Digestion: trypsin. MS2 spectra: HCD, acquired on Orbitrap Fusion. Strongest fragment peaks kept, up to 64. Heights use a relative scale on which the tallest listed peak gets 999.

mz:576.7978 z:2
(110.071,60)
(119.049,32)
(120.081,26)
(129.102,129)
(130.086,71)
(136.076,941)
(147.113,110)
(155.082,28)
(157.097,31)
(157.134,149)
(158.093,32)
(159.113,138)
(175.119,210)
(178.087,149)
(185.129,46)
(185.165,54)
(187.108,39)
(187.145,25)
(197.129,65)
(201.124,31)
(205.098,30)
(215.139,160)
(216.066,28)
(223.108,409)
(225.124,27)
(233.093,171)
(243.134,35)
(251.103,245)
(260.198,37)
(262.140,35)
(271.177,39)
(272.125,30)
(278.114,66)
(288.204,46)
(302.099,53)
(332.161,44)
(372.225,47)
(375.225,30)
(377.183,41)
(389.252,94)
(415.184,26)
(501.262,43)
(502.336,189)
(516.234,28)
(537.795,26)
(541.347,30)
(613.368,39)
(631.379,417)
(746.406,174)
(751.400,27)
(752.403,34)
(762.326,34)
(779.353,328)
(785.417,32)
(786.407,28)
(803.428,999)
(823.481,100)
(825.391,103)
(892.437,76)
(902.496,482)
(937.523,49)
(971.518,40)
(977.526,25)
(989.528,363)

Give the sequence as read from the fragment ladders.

The precursor at m/z 576.7978, charge 2+, has a neutral mass of 1151.581 Da.

From a start of water plus a proton (19.018), the y ions read from the C-terminal end:
y1 175.119: +156.101 = R
y2 288.204: +113.085 = L/I
y3 389.252: +101.048 = T
y4 502.336: +113.084 = L/I
y5 631.379: +129.043 = E
y6 746.406: +115.027 = D
y7 803.428: +57.022 = G
y8 902.496: +99.068 = V
y9 989.528: +87.032 = S
Subtracting the last y ion from MH+: 163.06 = Y

The sequence assigned to this spectrum is YSVGDELTLR, and its computed mass is 1151.582 Da. The masses do not tell L from I, so that choice is not read from the ladders.

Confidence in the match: firm
Fragment assignments:
- 175.119: y(1)+
- 288.204: y(2)+
- 389.252: y(3)+
- 502.336: y(4)+
- 631.379: y(5)+
- 746.406: y(6)+
- 803.428: y(7)+
- 902.496: y(8)+
- 989.528: y(9)+
- 251.103: b(2)+
- 158.093: y(1)-NH3+
- 271.177: y(2)-NH3+
- 372.225: y(3)-NH3+
- 613.368: y(5)-H2O+
- 785.417: y(7)-H2O+
- 786.407: y(7)-NH3+
- 971.518: y(9)-H2O+
- 233.093: b(2)-H2O+
- 332.161: b(3)-H2O+
- 223.108: a(2)+
- 129.102: VG-CO internal
- 157.097: VG internal
- 159.113: SV-CO internal
- 187.108: SV internal
- 187.145: LT-CO internal
- 197.129: LT-H2O internal
- 215.139: LT internal
- 225.124: EL-H2O internal
- 243.134: EL internal
- 272.125: VGD internal
- 302.099: GDE internal
- 415.184: GDEL internal
- 136.076: Y immonium